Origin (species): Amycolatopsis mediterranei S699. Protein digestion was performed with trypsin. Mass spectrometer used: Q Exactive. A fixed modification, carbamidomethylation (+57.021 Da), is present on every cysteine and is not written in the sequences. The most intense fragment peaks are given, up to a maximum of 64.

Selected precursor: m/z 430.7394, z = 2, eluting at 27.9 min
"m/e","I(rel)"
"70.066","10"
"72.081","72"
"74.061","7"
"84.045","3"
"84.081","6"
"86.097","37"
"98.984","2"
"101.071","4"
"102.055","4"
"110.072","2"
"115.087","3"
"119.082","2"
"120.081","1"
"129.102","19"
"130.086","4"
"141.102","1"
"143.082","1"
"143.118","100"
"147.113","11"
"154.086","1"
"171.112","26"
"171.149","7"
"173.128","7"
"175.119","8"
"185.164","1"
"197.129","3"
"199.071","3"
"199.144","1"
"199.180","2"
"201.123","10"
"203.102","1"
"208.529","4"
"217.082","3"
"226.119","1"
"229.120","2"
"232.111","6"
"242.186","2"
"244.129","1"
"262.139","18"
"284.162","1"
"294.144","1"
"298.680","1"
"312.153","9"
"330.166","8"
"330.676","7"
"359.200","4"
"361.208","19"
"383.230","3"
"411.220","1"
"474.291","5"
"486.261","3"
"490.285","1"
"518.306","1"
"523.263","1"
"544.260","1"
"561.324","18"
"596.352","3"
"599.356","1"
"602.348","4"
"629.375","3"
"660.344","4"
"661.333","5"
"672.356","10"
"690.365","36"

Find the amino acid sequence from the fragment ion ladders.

The neutral mass of the precursor (m/z 430.7394, 2+) is 859.464 Da.

Reading from the C-terminal end, the y series starts at water plus a proton (19.018):
y1 147.113: +128.095 = K
y2 262.139: +115.026 = D
y3 361.208: +99.069 = V
y4 474.291: +113.083 = L/I
y5 561.324: +87.033 = S
y6 690.365: +129.041 = E
The gap from the last y ion to the whole peptide (MH+) is 170.11, which corresponds to a gap, perhaps A + V, or G + L/I

These singly charged ions give only part of the sequence: <170.11>ESLVDK. L is written for L/I.

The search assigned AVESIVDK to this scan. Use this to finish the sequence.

AV weighs 170.106, for the gap of 170.11.
Peptide mass: 859.465 Da (calculated).

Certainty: 99%
Fragment ions: 72.081 (imm(V)); 84.045 (imm(E-H2O)); 84.081 (imm(K-NH3)); 86.097 (imm(L/I)); 102.055 (imm(E)); 129.102 (y1-H2O); 130.086 (y1-NH3); 143.118 (a2); 147.113 (y1); 171.112 (b2); 173.128 (int SI-CO); 199.071 (int ES-H2O); 201.123 (int SI); 217.082 (int ES); 229.120 (int VE); 244.129 (y2-H2O); 262.139 (y2); 312.153 (int ESI-H2O); 330.166 (int ESI); 361.208 (y3); 474.291 (y4); 561.324 (y5); 672.356 (y6-H2O); 690.365 (y6)